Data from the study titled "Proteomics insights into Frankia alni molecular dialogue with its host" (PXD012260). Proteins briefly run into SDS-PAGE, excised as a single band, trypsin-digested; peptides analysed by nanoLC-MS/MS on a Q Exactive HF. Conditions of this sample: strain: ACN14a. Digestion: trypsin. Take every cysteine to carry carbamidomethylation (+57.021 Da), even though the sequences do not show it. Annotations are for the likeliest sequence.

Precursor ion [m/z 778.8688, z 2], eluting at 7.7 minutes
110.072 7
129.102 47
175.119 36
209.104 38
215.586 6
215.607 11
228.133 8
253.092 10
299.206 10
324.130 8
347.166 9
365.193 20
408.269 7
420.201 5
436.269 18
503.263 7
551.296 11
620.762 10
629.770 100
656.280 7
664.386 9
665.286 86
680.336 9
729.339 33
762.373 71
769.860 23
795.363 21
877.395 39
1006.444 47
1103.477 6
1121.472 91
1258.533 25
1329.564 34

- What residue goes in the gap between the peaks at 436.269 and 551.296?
  Difference 115.027, in line with aspartate (D) (residue mass 115.027).

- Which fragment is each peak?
    629.770 y12(2+)
  1121.472 y11
  665.286 y13(2+)
  762.373 y8
  1006.444 y10
  877.395 y9
  209.104 int(AH)
  175.119 y1
  1329.564 y13
  729.339 y14(2+)
  1258.533 y12
  769.860 p-H2O(2+)
  795.363 b7
  436.269 b4
  551.296 b5
  253.092 int(HD)
  620.762 y12-H2O(2+)
  299.206 b3
  347.166 y3
  680.336 b6
  324.130 int(AHD)
  110.072 imm H
  408.269 a4
  656.280 y13-H2O(2+)
  503.263 y5
  1103.477 y11-H2O

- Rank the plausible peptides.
  VKAHDEN(+0.98)GTTGVGDR (high)

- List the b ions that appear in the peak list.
  b3, b4, b5, b6 and b7.